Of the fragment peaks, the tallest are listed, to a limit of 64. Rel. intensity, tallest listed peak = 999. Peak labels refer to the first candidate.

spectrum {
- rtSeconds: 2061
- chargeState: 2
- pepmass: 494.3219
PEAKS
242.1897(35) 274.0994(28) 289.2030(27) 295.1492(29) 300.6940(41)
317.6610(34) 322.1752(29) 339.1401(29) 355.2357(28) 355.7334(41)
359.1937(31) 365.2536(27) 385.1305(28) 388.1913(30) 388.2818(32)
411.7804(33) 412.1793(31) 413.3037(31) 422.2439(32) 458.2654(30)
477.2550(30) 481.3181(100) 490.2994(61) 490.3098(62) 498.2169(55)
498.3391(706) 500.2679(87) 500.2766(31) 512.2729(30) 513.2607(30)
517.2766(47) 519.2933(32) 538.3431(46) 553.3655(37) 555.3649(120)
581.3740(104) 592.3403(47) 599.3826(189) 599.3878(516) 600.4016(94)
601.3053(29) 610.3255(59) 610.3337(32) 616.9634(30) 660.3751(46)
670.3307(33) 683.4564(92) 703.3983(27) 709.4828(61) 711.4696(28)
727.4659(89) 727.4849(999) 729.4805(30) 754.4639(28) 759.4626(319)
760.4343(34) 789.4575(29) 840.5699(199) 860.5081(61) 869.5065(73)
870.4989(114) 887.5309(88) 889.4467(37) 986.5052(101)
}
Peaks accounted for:
y6: 727.4849
y4: 498.3391
y5: 599.3878
y7: 840.5699
y5-H2O: 581.3740
y4-NH3: 481.3181
b4: 490.2994
y6-H2O: 709.4828
y6-NH3 2+: 355.7334
y7-H2O 2+: 411.7804
y6-H2O 2+: 355.2357
Match: FLKTPLIR
Reliability: 0.99
Theoretical neutral mass: 986.6277 Da
Explained intensity: 50%
Bonds covered: 4 of 7
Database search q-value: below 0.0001
Observed mass: 986.629 Da
Order not fixed by the main ion series: P5-R8

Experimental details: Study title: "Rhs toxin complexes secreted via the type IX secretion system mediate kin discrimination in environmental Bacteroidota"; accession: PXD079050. Sample from Chryseobacterium nematophagum. Conditions of this sample: material: culture supernatant (secreted proteins); time: overnight culture; extract: TCA precipitation. Cleaved with trypsin. MS/MS acquired on timsTOF HT.